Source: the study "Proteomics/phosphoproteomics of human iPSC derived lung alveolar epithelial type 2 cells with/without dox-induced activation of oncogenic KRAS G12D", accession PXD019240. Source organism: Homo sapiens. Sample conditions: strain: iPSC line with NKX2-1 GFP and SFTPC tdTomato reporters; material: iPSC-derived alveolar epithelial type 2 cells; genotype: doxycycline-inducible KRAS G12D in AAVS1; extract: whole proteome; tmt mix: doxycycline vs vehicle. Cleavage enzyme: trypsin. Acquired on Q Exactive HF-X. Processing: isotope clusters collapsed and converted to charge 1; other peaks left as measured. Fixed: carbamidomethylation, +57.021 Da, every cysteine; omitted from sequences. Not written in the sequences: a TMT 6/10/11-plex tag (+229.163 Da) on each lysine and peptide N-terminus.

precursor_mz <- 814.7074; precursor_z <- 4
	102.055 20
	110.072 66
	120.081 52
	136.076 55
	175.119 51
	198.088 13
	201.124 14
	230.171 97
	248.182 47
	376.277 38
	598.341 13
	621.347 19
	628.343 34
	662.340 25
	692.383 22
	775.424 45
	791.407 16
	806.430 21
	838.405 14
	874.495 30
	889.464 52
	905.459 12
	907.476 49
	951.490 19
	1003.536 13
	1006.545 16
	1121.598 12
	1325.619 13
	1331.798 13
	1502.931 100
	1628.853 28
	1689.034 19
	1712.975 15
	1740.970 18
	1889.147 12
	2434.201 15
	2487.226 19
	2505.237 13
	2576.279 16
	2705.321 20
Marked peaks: [(376.277, "y1"), (1502.931, "y8"), (1689.034, "y10"), (1889.147, "y12"), (662.340, "b4"), (775.424, "b5"), (874.495, "b6"), (1003.536, "b7"), (598.341, "b4-CH4SO"), (102.055, "Imm-E"), (110.072, "Imm-H"), (120.081, "Imm-F"), (136.076, "Imm-Y"), (230.171, "cleaved tag")]
Proposed peptide: M[Oxidation]VADLVENSYSISVPIFKQFHK 0.90
Molecular formula: C142[13C]12H242N31[15N]3O40S
Explained intensity: 50%
Backbone bonds with an ion: 8 of 21
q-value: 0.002
Source protein: Vigilin (HDLBP, Q00341)
Species: Homo sapiens
Precursor neutral mass: 3254.800 Da
Residues whose order the peaks leave open: M1-D4, N8-Y10, S11-I12, S13-V14, P15-H21